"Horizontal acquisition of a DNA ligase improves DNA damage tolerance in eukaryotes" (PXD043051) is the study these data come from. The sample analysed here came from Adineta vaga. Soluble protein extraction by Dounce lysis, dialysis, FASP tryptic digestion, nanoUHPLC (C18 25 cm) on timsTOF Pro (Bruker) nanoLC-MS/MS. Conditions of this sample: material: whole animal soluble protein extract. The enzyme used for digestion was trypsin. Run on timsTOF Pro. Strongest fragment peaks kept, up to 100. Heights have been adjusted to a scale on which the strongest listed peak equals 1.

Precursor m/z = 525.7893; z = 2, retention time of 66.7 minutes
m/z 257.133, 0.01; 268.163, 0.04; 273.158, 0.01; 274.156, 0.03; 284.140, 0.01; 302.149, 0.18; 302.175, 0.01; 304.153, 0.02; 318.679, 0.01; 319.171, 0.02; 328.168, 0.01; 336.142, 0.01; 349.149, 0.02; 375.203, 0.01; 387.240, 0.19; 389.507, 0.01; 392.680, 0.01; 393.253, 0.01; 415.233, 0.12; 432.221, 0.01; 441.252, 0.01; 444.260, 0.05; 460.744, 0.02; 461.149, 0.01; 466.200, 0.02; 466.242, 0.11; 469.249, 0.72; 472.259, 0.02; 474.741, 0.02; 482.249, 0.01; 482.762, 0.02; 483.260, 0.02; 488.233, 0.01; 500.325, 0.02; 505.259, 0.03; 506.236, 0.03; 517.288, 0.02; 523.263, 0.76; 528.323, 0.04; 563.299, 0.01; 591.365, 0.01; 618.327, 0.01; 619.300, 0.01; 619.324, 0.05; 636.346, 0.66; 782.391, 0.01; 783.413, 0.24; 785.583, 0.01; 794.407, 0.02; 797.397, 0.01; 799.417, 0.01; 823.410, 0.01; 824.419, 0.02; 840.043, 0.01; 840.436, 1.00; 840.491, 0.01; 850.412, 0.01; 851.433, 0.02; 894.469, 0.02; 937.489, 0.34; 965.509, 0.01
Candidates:
1. LPGFLGFGSR (prob. 99%)
Modifications: none
Calculated mass: 1049.5658 Da
Precursor mass error: -1.7 ppm
Explained intensity: 89%
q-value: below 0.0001
Order not fixed by the main ion series: G8-R10
Fragment matches:
268.163  b3
302.149  y3-NH3
318.679  y6++
319.171  y3
349.149  GFGS internal
375.203  GFLG internal
387.240  a4
415.233  b4
466.242  y4
469.249  y9++
472.259  PGFLG internal
500.325  a5
505.259  y5-H2O
506.236  y5-NH3
523.263  y5
528.323  b5
618.327  y6-H2O
619.324  y6-NH3
636.346  y6
783.413  y7
823.410  y8-NH3
840.436  y8
937.489  y9